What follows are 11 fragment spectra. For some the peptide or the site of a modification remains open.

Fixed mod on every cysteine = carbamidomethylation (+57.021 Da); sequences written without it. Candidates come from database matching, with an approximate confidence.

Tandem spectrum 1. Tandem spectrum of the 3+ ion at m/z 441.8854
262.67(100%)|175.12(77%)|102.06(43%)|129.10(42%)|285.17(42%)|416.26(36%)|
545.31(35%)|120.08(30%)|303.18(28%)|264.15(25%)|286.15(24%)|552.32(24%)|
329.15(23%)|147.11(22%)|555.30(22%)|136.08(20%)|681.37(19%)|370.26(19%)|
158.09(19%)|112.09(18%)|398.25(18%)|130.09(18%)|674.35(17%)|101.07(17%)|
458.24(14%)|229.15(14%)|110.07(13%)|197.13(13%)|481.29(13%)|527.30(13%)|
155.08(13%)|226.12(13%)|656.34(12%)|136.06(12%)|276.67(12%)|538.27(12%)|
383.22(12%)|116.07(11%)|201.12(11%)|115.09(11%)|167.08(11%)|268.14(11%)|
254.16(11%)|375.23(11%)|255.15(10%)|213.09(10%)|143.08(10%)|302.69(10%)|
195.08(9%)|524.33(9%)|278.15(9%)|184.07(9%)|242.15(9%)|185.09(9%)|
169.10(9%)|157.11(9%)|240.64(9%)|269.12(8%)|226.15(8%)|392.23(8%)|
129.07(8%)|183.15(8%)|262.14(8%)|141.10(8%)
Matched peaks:
ion	m/z
y1	175.12
y2	303.18
y3	416.26
y4	545.31
y5	674.35
b2	285.17
b3	398.25
y1-H2O	157.11
y1-NH3	158.09
y2-NH3	286.15
y4-H2O	527.30
y4-H2O++	264.15
y5-H2O	656.34
b2-NH3	268.14
b4-H3PO4	481.29
b5-H3PO4	552.32
b5-H3PO4++	276.67
b6-H3PO4	681.37
a3	370.26
Q immonium	101.07
E immonium	102.06
R-NH3 immonium	112.09
Shortlist:
* RQLT(ph)AEELQR	0.99
Formula: C51H91N18O21P | Mass error: -0.0 ppm | Bonds covered: 7 of 9 | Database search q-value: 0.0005

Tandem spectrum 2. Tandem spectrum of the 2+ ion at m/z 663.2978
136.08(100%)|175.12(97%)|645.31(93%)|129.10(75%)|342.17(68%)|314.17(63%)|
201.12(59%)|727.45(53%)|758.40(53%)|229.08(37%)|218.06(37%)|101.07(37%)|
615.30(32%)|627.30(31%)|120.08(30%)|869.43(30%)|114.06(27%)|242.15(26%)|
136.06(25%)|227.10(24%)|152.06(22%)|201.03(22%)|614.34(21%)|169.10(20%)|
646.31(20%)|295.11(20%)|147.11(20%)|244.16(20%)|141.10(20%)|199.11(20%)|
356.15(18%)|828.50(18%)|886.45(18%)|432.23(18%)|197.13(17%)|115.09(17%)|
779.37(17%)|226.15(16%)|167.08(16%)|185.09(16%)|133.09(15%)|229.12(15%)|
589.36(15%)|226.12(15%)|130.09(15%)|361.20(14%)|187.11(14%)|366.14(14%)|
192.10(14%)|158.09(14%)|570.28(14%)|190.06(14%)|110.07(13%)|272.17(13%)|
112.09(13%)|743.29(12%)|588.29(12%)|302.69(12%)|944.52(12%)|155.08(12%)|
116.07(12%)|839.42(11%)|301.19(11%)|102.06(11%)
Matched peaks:
ion	m/z
y1	175.12
y2	361.20
y3	432.23
y6	743.29
b1	114.06
b2	229.08
b3	342.17
y1-NH3	158.09
y5-H3PO4	588.29
y6-H3PO4	645.31
y7-H3PO4	758.40
y8-H3PO4	886.45
a3	314.17
Q immonium	101.07
R-NH3 immonium	112.09
Shortlist:
* (ac)-ADIQIGS(ph)SAWR	0.60
* (ac)-ADIQIGSS(ph)AWR	0.40

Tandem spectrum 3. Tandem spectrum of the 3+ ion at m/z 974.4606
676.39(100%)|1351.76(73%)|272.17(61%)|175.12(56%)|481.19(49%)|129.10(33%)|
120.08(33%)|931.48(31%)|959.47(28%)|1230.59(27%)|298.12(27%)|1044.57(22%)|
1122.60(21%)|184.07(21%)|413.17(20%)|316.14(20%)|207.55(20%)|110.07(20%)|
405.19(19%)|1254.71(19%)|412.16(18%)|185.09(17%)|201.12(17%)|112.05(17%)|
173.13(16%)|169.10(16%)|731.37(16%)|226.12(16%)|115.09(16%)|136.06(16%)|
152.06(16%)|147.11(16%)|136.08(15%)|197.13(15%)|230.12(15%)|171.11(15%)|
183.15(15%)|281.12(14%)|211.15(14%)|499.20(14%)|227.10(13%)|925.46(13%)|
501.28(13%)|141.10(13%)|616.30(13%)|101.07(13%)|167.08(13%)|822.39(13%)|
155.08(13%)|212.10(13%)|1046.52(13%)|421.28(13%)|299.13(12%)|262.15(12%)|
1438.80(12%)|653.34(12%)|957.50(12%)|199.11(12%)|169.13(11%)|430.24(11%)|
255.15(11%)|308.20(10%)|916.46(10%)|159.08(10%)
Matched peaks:
ion	m/z
y1	175.12
y2	262.15
y8	959.47
y11	1230.59
b6-H3PO4	653.34
Q immonium	101.07
H immonium	110.07
F immonium	120.08
Shortlist:
* ERGNT(ph)LASIASVPSNNPSSPTQSHFSR	0.25
* ERGNTLASIAS(ph)VPSNNPSSPTQSHFSR	0.15
* ERGNTLAS(ph)IASVPSNNPSSPTQSHFSR	0.15
* ERGNTLASIASVPS(ph)NNPSSPTQSHFSR	0.05

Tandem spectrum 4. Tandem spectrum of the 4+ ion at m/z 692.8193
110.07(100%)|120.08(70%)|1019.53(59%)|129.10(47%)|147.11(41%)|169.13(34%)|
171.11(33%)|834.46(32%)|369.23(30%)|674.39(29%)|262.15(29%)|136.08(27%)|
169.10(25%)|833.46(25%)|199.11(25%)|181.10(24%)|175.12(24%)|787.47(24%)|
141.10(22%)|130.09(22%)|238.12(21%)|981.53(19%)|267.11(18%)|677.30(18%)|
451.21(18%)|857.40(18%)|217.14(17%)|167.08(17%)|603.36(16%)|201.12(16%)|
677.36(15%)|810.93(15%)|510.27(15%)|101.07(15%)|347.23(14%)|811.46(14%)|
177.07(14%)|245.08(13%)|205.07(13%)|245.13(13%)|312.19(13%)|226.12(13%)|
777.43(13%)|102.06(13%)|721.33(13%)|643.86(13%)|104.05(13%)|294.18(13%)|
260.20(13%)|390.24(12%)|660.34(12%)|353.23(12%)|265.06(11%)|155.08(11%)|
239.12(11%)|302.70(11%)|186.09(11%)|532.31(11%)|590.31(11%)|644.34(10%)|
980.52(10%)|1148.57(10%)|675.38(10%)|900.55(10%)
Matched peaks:
ion	m/z
y1	147.11
y2	260.20
y3	347.23
y5	532.31
y6	603.36
y7	674.39
y8	787.47
y9	900.55
y15++	810.93
b2	169.10
y1-H2O	129.10
y1-NH3	130.09
y4-NH3++	201.12
b3-H3PO4	238.12
a2	141.10
internal PQTHEQ	721.33
Q immonium	101.07
E immonium	102.06
M immonium	104.05
H immonium	110.07
Shortlist:
* APS(ph)PMNGEHM(ox)PQTHEQLLAANASLK	0.45
* APS(ph)PM(ox)NGEHMPQTHEQLLAANASLK	0.40

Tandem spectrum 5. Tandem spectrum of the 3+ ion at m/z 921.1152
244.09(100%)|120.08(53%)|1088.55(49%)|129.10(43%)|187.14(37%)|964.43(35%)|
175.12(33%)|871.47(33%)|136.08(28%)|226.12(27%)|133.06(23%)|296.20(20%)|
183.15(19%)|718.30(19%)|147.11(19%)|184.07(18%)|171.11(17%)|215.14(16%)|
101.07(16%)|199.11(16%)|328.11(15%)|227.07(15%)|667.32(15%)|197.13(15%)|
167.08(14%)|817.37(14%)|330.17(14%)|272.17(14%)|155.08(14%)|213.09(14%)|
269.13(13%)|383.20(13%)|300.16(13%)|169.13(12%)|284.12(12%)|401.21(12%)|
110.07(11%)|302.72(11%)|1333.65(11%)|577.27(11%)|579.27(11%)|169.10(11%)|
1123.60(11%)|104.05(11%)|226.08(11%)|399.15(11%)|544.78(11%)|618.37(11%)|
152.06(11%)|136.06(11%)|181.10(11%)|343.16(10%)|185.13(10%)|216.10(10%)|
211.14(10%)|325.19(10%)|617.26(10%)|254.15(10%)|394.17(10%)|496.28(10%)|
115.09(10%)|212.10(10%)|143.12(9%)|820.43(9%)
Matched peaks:
ion	m/z
y1	175.12
y7	820.43
y10	1088.55
y10++	544.78
b2	171.11
a2	143.12
M immonium	104.05
Shortlist:
* LGLTPNTNS(ph)PGNISNLPGNMSNLSLR	0.25
* LGLT(ph)PNTNSPGNISNLPGNMSNLSLR	0.15
* LGLTPNTNSPGNIS(ph)NLPGNMSNLSLR	0.15

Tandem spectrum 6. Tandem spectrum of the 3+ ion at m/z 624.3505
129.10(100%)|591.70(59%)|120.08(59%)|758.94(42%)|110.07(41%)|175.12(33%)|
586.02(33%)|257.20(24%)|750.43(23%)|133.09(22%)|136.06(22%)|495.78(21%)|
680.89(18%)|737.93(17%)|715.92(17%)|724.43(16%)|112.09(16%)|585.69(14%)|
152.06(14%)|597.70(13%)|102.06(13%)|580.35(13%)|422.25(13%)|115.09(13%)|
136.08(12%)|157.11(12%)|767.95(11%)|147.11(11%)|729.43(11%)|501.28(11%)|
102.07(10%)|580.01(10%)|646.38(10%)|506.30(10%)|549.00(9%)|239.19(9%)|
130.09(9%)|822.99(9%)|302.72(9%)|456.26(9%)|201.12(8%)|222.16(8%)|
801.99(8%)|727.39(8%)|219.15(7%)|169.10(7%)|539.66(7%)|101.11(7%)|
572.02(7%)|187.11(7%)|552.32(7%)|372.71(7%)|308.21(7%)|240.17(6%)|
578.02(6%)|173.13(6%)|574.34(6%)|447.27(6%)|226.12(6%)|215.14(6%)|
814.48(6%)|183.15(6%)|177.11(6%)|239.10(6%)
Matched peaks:
ion	m/z
y1	175.12
y4	456.26
y8++	447.27
y13++	724.43
b2	257.20
b2++	129.10
y1-H2O	157.11
y13-NH3++	715.92
y14-H3PO4++	758.94
y15-H3PO4++	822.99
b2-H2O	239.19
b2-NH3	240.17
a1	101.11
precursor-H3PO4+++	591.70
E immonium	102.06
R-NH3 immonium	112.09
Shortlist:
* KKS(ph)GELVRPALRPPSR	0.90
Formula: C78H140N27O24P | Mass error: -0.3 ppm | Bonds covered: 5 of 15 | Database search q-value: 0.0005

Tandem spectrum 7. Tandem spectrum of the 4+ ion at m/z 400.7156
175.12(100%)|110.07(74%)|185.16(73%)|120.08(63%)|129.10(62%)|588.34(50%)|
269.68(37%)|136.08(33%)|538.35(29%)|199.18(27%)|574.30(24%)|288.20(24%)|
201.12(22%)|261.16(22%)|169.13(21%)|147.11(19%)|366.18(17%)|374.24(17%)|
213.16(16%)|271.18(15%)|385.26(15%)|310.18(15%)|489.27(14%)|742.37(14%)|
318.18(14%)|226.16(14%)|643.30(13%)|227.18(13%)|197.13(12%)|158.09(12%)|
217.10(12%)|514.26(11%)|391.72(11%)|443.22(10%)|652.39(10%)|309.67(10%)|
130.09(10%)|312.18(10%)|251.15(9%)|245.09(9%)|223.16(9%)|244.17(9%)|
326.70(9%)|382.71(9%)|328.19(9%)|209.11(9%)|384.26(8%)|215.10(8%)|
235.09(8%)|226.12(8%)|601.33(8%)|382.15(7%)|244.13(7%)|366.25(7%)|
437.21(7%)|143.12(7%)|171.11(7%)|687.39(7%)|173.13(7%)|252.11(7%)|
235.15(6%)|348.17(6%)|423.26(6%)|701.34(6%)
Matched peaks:
ion	m/z
y1	175.12
y2	312.18
y3	443.22
y4	514.26
y5	643.30
y5+++	215.10
y6	742.37
b3	366.18
b4	437.21
y1-NH3	158.09
b3-H2O	348.17
a2	201.12
internal VVE-H2O	310.18
internal VVE	328.19
H immonium	110.07
Shortlist:
* DIHAPKPVVEAMHR	0.99
Formula: C70H114N22O19S | Mass error: -1.1 ppm | Bonds covered: 8 of 13 | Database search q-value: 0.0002

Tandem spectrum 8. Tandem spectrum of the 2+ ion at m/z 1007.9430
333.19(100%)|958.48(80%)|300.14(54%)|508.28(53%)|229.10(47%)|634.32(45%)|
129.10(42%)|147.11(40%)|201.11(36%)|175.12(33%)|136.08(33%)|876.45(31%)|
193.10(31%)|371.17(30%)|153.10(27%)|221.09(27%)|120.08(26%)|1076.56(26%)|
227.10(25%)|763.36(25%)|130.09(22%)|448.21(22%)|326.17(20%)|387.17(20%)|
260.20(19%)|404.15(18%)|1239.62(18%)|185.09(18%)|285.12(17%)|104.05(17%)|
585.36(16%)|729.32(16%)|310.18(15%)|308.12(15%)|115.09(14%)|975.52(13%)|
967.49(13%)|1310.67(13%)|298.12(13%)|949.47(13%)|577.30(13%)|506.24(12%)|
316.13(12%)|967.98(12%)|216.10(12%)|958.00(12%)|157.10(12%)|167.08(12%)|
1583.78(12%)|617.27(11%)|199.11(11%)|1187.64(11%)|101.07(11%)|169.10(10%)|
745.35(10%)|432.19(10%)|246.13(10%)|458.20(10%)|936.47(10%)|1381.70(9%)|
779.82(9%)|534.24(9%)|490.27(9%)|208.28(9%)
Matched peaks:
ion	m/z
y1	147.11
y2	310.18
y4	508.28
b2	221.09
b3	308.12
y1-H2O	129.10
y1-NH3	130.09
y4-H2O	490.27
y5-H3PO4	577.30
y6-H3PO4	634.32
y7-H3PO4	763.36
y8-H3PO4	876.45
y9-H3PO4	975.52
y10-H3PO4	1076.56
y11-H3PO4	1239.62
y12-H3PO4	1310.67
y13-H3PO4	1381.70
b4-H2O	387.17
a2	193.10
internal PMA	300.14
internal SPM	316.13
internal PMAA	371.17
internal PMAAY	534.24
M immonium	104.05
Y immonium	136.08
Shortlist:
* GYSPMAAYTVIEGS(ph)PTYK	0.99
Formula: C88H132N19O31PS | Mass error: -4.0 ppm | Bonds covered: 5 of 17 | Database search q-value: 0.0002

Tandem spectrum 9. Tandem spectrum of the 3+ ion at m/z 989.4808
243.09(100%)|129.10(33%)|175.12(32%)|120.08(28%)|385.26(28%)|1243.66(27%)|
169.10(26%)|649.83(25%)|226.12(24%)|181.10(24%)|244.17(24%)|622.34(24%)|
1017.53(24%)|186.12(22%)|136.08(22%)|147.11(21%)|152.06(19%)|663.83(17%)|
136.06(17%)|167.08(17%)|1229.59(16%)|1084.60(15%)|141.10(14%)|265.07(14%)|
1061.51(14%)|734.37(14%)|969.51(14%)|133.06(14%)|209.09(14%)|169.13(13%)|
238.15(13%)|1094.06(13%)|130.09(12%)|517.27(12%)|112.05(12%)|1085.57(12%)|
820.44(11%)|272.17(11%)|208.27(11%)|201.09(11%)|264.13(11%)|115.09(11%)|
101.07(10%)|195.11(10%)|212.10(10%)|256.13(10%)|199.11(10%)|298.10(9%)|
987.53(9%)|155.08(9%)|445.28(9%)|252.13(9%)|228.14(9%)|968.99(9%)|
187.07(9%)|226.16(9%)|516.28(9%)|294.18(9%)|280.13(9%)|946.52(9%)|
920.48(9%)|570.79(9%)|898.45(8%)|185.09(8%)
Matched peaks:
ion	m/z
y1	147.11
y4	445.28
y13	1243.66
y13++	622.34
y17++	820.44
b3	256.13
b9	898.45
b10	1061.51
y1-H2O	129.10
y1-NH3	130.09
b12-H3PO4	1229.59
b13-H3PO4++	663.83
a3	228.14
Q immonium	101.07
Y immonium	136.08
Shortlist:
* ASPSRPNSTYVS(ph)PPTTPGTGQSSAINALK	0.90
Formula: C123H201N36O47P | Mass error: +0.8 ppm | Bonds covered: 7 of 28 | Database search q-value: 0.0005

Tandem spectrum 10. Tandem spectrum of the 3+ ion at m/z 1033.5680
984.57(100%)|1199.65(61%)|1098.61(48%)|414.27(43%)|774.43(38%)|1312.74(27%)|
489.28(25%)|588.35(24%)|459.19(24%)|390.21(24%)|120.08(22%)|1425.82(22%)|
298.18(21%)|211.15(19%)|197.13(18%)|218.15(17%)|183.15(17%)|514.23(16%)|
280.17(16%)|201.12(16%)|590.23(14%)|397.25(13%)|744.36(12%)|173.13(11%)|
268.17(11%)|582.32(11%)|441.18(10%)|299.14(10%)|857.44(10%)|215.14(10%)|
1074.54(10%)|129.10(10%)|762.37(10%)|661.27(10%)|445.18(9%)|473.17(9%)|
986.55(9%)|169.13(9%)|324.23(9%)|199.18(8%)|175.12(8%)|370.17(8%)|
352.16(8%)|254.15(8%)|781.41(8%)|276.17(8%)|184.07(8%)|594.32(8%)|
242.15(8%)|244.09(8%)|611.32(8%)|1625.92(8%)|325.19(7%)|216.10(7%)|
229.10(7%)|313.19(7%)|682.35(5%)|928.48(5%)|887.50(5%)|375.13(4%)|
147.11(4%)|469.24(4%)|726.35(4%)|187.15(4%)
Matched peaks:
ion	m/z
y1	175.12
y2	276.17
y3	390.21
y4	489.28
y5	588.35
y6	774.43
y7	887.50
y8	984.57
y9	1098.61
y10	1199.65
y11	1312.74
y12	1425.82
y14	1625.92
b2	215.14
b7	762.37
b11	1074.54
b2-H2O	197.13
b3-H2O	298.18
b4-H2O	397.25
b7-H2O	744.36
b8-H2O	857.44
b9-H2O	928.48
a2	187.15
internal TV-CO	173.13
internal PI-CO	183.15
internal TV	201.12
internal PI	211.15
internal TN	216.10
internal IAG	242.15
internal VVN	313.19
internal NPI	325.19
Shortlist:
* LTTVESMIAGAIAGSATVILTNPIWVVNTR	0.99
Formula: C138H232N36O42S | Mass error: -0.8 ppm | Bonds covered: 16 of 29 | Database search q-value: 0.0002

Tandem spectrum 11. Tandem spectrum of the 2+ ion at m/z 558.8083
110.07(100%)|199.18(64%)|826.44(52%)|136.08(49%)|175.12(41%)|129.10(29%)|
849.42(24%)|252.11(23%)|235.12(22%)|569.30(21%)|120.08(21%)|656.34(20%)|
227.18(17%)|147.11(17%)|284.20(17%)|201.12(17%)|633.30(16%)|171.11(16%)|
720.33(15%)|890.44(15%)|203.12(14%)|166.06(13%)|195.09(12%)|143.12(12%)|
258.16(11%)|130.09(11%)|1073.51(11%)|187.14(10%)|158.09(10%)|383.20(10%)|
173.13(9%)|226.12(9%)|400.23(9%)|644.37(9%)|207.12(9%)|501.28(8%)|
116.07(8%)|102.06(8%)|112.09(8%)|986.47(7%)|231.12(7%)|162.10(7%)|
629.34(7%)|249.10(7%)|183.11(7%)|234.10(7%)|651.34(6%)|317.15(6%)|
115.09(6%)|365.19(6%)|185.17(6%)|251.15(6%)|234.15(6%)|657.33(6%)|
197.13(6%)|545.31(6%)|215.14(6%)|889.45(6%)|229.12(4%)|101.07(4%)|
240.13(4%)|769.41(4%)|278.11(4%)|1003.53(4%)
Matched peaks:
ion	m/z
y5	633.30
y5++	317.15
y6	720.33
y8	890.44
y9	1003.53
b2	227.18
b3	284.20
y1-CH4SO	102.06
y2-CH4SO	258.16
y5-CH4SO	569.30
y6-CH4SO	656.34
y8-CH4SO	826.44
a2	199.18
R-NH3 immonium	112.09
Shortlist:
* LIGLSPVDRM(ox)	0.98
Formula: C48H85N13O15S | Mass error: +1.0 ppm | Bonds covered: 5 of 9 | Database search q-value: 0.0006

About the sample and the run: The sample originates from Neurospora crassa. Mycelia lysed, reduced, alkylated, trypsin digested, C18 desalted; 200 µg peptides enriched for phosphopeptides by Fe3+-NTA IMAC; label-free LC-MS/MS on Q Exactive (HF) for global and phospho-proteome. The sample was digested using trypsin.